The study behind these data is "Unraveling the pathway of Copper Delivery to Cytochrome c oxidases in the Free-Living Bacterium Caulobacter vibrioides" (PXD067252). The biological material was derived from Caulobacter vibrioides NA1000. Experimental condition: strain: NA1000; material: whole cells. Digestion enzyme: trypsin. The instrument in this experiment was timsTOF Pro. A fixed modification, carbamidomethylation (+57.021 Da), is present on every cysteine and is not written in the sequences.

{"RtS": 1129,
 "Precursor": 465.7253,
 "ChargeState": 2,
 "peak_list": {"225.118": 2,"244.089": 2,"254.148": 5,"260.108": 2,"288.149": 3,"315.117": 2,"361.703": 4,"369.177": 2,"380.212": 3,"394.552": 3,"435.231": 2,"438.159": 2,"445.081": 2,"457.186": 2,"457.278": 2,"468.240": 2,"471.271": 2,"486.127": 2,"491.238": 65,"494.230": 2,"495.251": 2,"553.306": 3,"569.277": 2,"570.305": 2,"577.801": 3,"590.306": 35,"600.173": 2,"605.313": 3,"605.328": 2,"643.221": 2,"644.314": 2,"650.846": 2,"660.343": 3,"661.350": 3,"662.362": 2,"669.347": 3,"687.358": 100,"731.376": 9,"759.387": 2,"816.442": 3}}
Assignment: DGAPVGCVR - more likely than not, 80%
Measured neutral mass: 929.436 Da
Annotated peaks: 244.09 is b3, 254.15 is int(PVG), 260.11 is int(CV), 491.24 is y4, 590.31 is y5, 687.36 is y6